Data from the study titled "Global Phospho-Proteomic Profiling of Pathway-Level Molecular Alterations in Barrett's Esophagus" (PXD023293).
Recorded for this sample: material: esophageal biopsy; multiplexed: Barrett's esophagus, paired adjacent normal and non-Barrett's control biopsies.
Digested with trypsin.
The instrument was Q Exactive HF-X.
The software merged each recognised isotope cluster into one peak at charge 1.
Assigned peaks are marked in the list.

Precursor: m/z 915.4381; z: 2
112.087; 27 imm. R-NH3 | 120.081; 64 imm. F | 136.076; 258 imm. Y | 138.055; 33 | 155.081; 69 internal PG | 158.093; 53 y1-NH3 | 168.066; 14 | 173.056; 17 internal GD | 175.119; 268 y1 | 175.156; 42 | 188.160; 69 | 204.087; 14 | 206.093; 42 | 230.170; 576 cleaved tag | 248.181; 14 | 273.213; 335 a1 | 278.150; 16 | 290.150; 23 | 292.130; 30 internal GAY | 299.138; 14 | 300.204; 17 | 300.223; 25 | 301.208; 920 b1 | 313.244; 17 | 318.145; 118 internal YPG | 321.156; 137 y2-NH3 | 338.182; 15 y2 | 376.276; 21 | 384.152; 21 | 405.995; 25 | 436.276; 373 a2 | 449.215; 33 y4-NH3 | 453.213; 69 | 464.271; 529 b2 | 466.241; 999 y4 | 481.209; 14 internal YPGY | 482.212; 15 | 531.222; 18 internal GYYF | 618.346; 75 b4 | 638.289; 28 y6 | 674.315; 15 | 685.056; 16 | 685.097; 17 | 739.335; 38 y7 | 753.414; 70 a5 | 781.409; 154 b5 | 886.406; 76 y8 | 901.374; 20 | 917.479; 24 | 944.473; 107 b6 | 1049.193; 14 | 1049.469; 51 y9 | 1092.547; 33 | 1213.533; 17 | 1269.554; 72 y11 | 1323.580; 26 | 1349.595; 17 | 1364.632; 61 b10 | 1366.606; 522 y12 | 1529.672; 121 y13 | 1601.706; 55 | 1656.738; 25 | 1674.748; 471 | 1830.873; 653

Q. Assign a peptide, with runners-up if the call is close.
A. [+229.1629]-AYPGYYFTGDGAYR [0.99]

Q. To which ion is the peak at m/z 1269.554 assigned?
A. m/z 1269.554 = y11; the last 11 residues (GYYFTGDGAYR), charge 1+.

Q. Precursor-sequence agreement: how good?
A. Calculated m/z 915.4384 implies an error of -0.4 ppm.